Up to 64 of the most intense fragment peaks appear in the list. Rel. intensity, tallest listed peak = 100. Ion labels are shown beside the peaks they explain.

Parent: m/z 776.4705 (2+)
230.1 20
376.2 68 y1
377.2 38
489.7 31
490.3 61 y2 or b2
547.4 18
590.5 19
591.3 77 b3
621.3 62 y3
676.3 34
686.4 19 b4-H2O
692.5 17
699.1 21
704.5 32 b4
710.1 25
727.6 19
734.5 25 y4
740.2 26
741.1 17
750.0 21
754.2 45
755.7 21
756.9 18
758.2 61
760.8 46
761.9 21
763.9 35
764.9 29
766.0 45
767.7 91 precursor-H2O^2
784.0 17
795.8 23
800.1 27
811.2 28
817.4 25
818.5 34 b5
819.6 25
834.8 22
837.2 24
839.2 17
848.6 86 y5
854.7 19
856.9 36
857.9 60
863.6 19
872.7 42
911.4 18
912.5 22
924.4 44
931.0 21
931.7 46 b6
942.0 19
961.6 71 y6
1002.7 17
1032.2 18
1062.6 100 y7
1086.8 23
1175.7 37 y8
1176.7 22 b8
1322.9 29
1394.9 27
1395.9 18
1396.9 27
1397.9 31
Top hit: (+229.16)-FLTINIMNK(+229.16) (99%)
Modifications: a TMT 6/10/11-plex tag on the N-terminus and a TMT 6/10/11-plex tag on K9 | Elemental formula: C66[13C]8H124N14[15N]2O17S | Precursor mass error: +0.3 ppm | Cleavages seen: 7 of 8 | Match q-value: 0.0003 | Source protein: Prolyl endopeptidase-like (PREPL, Q4J6C6) | Residues: 264-272 | Measured neutral mass: 1550.926 Da | Residues whose order the peaks leave open: M7-N8

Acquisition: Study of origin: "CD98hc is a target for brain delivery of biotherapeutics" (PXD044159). The sample comes from Homo sapiens. The proteins had been digested by trypsin. Measured on Orbitrap Fusion (CID). The fragment scans are low resolution (about ±0.5 m/z).